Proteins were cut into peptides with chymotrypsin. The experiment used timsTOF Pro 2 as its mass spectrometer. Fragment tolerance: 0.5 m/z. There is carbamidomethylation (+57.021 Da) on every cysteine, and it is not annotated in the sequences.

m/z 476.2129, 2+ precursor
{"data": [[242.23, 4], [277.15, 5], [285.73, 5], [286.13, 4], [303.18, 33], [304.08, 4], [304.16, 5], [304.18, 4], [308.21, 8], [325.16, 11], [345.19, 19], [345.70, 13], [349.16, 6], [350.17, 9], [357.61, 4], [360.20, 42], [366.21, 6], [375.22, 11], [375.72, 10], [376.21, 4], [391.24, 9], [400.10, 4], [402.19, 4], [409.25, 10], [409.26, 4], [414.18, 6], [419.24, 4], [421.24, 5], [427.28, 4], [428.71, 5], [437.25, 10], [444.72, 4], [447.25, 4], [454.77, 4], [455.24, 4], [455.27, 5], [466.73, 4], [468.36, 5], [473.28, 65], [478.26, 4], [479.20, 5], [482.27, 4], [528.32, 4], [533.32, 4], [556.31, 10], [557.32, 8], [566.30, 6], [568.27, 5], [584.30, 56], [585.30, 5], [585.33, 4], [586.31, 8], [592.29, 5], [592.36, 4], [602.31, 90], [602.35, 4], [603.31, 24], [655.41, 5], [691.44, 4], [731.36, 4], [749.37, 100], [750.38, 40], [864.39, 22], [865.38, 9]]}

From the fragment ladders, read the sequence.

A neutral mass of 950.411 Da follows from the precursor at m/z 476.2129 with charge 2+.

Reading the y ions from the C-terminus, with water plus a proton (19.018) as the start:
y2 303.18: +284.16 = a gap (could be F + H, or H + M(+15.99), or K/Q + R, in either order)
y3 360.20: +57.02 = G
y4 473.28: +113.08 = L/I
y5 602.31: +129.03 = E
y6 749.37: +147.06 = F
y7 864.39: +115.02 = D
Spacing between the final y ion and MH+: 87.03 = S

From a start of one proton (1.007), the b ions read from the N-terminal end:
b? 350.17: +349.16 = a gap (could be W + Y, in either order)
b? 479.20: +129.03 = E
b? 592.29: +113.09 = L/I
Delta (MH+ - H2O - last b): 341.12 = an unread stretch

These singly charged ions give only part of the sequence: SDFELG<284.16>. Mass does not tell L from I, so L stands for either.

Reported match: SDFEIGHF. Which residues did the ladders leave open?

HF weighs 284.127, for the gap of 284.16.
The peptide's calculated mass is 950.413 Da.

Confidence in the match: firm
Ion assignments:
749.37: y6
602.31: y5
473.28: y4
360.20: y3
750.38: y6 iso1
303.18: y2
864.39: y7
375.22: y6^2
865.38: y7 iso1
350.17: b3
455.27: y4-H2O
592.29: b5
479.20: b4
731.36: y6-H2O